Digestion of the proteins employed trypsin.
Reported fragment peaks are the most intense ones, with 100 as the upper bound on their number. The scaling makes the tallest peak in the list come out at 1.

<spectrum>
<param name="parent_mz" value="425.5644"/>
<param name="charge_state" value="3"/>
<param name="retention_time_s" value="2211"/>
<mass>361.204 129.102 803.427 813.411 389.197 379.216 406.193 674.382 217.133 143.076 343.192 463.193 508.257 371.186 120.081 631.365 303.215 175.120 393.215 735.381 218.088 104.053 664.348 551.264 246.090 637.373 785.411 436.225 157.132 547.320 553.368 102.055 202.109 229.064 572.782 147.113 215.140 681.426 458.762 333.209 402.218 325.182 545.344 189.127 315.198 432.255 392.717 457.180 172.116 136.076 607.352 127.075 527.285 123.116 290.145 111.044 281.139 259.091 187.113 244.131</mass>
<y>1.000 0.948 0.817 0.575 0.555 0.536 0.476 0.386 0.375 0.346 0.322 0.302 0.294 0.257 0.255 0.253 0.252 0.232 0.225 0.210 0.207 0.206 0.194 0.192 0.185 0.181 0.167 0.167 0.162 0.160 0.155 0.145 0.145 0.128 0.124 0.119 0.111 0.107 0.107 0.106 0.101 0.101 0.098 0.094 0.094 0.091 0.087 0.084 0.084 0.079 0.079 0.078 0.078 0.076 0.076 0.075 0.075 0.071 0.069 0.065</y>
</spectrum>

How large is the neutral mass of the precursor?
1273.671 Da, the result of (m/z minus 1.00728) times 3.

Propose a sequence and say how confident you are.
INMIEELEKR
Est. probability: 99%

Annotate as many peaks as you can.
175.120 is y_1; 303.215 is y_2; 432.255 is y_3; 545.344 is y_4; 674.382 is y_5; 803.427 is y_6; 402.218 is y_6++; 458.762 is y_7++; 785.411 is y_6-H2O; 393.215 is y_6-H2O++; 572.782 is y_9-NH3++; 102.055 is immonium E; 104.053 is immonium M

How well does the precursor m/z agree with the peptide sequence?
Error in ppm: +1.1 (calculated m/z 425.5640).